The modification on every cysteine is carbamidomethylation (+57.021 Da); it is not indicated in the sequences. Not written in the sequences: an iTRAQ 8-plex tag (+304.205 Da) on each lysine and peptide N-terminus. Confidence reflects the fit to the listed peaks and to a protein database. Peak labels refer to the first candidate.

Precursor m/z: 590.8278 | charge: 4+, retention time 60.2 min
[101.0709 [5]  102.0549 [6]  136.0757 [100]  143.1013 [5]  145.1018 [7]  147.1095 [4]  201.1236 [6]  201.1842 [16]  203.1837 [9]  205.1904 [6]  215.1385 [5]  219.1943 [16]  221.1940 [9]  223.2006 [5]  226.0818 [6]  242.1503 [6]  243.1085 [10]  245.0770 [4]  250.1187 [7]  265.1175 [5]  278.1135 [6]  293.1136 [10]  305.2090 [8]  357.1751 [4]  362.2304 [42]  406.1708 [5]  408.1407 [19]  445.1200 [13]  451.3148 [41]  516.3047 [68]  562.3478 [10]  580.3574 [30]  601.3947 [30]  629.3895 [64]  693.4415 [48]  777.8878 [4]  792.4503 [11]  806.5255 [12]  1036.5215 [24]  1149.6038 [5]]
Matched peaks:
- 451.3148: y1 +K
- 580.3574: y2 +E
- 693.4415: y3 +L
- 806.5255: y4 +I
- 362.2304: b1 +G
- 516.3047: b3 +PG
- 629.3895: b4 +I
- 792.4503: b5 +Y
- 1036.5215: b7 +ED
- 1149.6038: b8 +L
- 562.3478: y2-H2O
- 601.3947: a4
- 242.1503: internal LQ
- 243.1085: internal QN
- 245.0770: internal ED
- 250.1187: internal NY-CO
- 265.1175: internal YE-CO
- 278.1135: internal NY
- 293.1136: internal YE
- 357.1751: internal DLQ
- 406.1708: internal QNY
- 408.1407: internal YED
- 101.0709: imm. Q
- 102.0549: imm. E
- 136.0757: imm. Y
- 305.2090: intact tag
Shortlist:
- GPGIYEDLQNYILEK | firm, 99%
Mods: only the fixed ones
Monoisotopic mass: 2359.2885 Da
Error: -2.7 ppm
Matched intensity: 84%
Bond coverage: 10 of 14
Protein match: Thioredoxin-related transmembrane protein 4 (Tmx4, G3V912)
Protein positions: 122-136
Observed mass: 2359.282 Da
Order not shown by the fragments: P2-G3, E6-D7, Q9-Y11

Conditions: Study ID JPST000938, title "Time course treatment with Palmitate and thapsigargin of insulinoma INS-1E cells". The sample comes from Rattus rattus. Protease used: trypsin. These are HCD spectra acquired on LTQ Orbitrap Velos.